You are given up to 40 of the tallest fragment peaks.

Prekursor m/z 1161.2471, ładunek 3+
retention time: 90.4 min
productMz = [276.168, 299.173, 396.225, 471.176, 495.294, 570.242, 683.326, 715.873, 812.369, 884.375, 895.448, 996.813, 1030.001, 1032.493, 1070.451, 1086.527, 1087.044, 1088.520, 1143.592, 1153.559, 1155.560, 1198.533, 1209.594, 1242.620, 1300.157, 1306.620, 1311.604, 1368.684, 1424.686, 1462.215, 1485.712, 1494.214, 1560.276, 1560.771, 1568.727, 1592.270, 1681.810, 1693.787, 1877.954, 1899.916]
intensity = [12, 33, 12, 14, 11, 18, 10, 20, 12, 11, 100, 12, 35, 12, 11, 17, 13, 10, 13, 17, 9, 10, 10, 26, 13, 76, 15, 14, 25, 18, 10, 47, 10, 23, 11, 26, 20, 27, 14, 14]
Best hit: GLQPVPDEEVIELYGGTQHIPLYQM(+15.99)SGFYGK (0.60)
Neutral mass: 3480.719 Da
Assignments: 1306.62 = y11, 1899.92 = y17, 1088.52 = y19^2+, 1209.59 = y21^2+, 1494.21 = y26^2+, 1592.27 = y28^2+, 299.17 = b3, 396.23 = b4, 495.29 = b5, 1242.62 = y11-64, 1462.22 = y26-64^2+, 1485.71 = y26-17^2+, 1560.28 = y28-64^2+, 1155.56 = p-17^3+, 471.18 = internal PDEE, 570.24 = internal PDEEV, 683.33 = internal PDEEVI, 1560.77 = y28-64^2+ 13C

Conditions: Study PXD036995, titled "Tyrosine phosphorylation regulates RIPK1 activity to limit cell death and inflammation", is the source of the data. Source species: Homo sapiens. Sample conditions: strain: HEK293T; material: cells; genotype: overexpression of Flag-tagged human RIPK1; treatment: anti-Flag pull-down of Flag-RIPK1; extract: anti-Flag immunoprecipitate, in-gel tryptic digest. Proteins were digested with trypsin. Tandem mass spectra were obtained on Orbitrap Fusion by means of HCD fragmentation.